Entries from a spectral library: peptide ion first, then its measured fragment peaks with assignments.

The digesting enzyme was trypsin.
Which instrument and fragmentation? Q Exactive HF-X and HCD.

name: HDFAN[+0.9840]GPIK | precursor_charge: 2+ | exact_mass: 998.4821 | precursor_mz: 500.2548
101.07:16
104.05:62
110.07:92 <imm H>
120.08:10 <imm F>
127.09:20
129.10:83 <y1-18>
130.09:28 <y1-17>
132.09:8
136.08:10
147.12:46 <y1>
155.08:17
171.08:11
175.12:8
181.11:9
183.15:8
185.09:100
201.07:14
201.13:89
203.11:7
217.08:8
229.07:11
229.12:96
234.15:16
244.10:7 <int AN[+0.9840]G>
244.17:11
246.09:17
253.10:50 <b2>
254.12:16
262.14:20
272.13:36
273.17:9
300.93:7
316.15:12
357.25:9 <y3>
372.24:16
381.18:23
382.15:8 <b3-18>
385.09:55
385.26:7
397.21:8
400.17:8 <b3>
414.28:45 <y4>
471.20:9 <b4>
482.23:7
491.25:14 <p-18^2>
494.23:10
509.25:8
512.24:21
529.31:15 <y5>
586.23:17 <b5>
600.35:8 <y6>
608.33:17
615.40:16
625.33:15
643.26:43 <b6>
716.40:11
723.35:22
747.42:20 <y7>
754.37:21
844.45:8
851.39:10
862.44:22 <y8>
868.42:30
870.42:22
Assignment confidence: firm, 99%

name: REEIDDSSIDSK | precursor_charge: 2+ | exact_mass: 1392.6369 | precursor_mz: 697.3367
101.11:6 <imm K>
102.06:7 <imm E>
103.70:5
103.76:5
129.10:40 <y1-18>
130.09:17 <y1-17>
136.06:6
136.08:6
141.10:6
147.11:33 <y1>
157.11:7
173.13:4
203.07:5 <int DS>
216.14:13 <y2-18>
217.17:13
228.14:12
229.12:8 <int ID>
231.10:16 <int EE-28>
234.15:100 <y2>
241.09:13 <int EE-18>
259.10:43 <int EE>
286.16:5 <b2>
294.15:7
300.94:26
303.16:4
349.18:25 <y3>
354.17:6 <int EEI-18>
365.19:11
372.18:6 <int EEI>
415.19:11
418.71:7
418.80:11
423.19:6 <b7^2>
462.26:8 <y4>
480.22:8
487.75:6
495.58:5
551.25:18
558.30:10
622.29:12
636.33:14 <y6>
643.32:14 <b5>
659.34:10
680.30:15
688.33:29 <p-18^2>
688.83:33 <p-18^2 13C>
723.35:24
751.34:6
758.34:29 <b6>
780.37:8
794.39:12
796.38:6
827.38:6
845.39:19
909.41:26
932.41:15 <b8>
933.40:6
959.44:9
1006.46:14
1017.49:10
1023.45:22
1045.49:12 <b9>
1160.53:68 <b10>
1247.55:10 <b11>
Assignment confidence: firm, 99%

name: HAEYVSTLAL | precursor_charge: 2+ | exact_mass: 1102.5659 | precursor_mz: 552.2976
104.05:8
110.07:16 <imm H>
120.08:12
129.10:33
130.09:11
132.10:57 <y1>
136.08:31 <imm Y>
141.10:19
143.12:9
147.12:24
157.14:25
169.10:28 <int VS-18>
169.14:10
175.12:8
183.15:20
185.13:20 <y2-18>
187.11:13 <int VS>
187.15:70 <int TL-28>
197.13:9 <int TL-18>
199.18:57
200.14:9
203.14:81 <y2>
209.11:18 <b2>
211.15:14
215.14:55 <int TL>
227.18:17
243.14:8
260.20:8
275.21:9
282.19:14
300.65:24 <b5^2>
335.16:17 <b6-18^2>
338.15:12 <b3>
376.68:54
385.68:38 <b7-18^2>
395.27:8
419.23:8
442.23:11 <b8-18^2>
501.22:42 <b4>
516.81:8
525.28:8
600.29:52 <b5>
669.31:33 <b6-18>
674.45:8
687.32:13 <b6>
692.36:11
709.40:19
710.39:12
744.34:8
746.40:11
752.35:42
770.36:100 <b7-18>
774.48:11
775.48:20
788.37:66 <b7>
805.45:13
822.48:25
877.45:39
883.44:21 <b8-18>
887.57:9
888.57:34
901.45:20 <b8>
935.57:11
972.49:9 <b9>
Assignment confidence: firm, 99%